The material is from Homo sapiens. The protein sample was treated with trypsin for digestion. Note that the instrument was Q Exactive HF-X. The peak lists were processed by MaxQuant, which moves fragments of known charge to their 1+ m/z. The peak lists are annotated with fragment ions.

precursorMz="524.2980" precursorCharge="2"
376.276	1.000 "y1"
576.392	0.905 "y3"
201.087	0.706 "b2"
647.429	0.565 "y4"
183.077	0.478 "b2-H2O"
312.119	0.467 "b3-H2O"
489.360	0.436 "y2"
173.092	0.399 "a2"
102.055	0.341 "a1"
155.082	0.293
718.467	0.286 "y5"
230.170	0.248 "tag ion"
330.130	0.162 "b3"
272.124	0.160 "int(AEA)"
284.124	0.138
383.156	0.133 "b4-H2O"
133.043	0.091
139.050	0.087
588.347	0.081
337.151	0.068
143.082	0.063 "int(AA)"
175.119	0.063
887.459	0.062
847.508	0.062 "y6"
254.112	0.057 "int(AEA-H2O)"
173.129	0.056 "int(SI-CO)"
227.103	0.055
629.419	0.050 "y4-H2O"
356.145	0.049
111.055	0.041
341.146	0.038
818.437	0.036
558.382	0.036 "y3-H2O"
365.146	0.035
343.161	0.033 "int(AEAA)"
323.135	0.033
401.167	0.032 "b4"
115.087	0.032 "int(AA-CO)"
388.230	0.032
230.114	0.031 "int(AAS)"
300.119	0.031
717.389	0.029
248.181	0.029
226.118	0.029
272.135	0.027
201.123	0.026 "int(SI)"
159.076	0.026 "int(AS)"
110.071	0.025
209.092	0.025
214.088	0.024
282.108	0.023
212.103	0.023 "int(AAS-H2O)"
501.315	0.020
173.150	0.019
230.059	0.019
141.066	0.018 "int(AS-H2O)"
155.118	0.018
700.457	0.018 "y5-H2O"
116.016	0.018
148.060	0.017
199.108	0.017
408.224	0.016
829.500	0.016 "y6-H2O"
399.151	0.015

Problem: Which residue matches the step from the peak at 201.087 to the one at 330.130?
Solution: The distance between the peaks is 129.043, which fits the residue mass of glutamate (E), 129.043.

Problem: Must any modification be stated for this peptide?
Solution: Yes, record a TMT 6/10/11-plex tag on K8.

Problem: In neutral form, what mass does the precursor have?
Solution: 1046.581 Da, from (m/z − 1.00728) × 2.

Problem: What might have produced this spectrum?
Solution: EAEAASIK(tmt)
Probability correct: 0.99

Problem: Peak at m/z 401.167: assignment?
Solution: The peak at m/z 401.167 belongs to b4, i.e. the first 4 residues (EAEA), charge 1+.

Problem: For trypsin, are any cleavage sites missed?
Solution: No missed sites.

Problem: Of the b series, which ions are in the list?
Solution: b2, b3 and b4.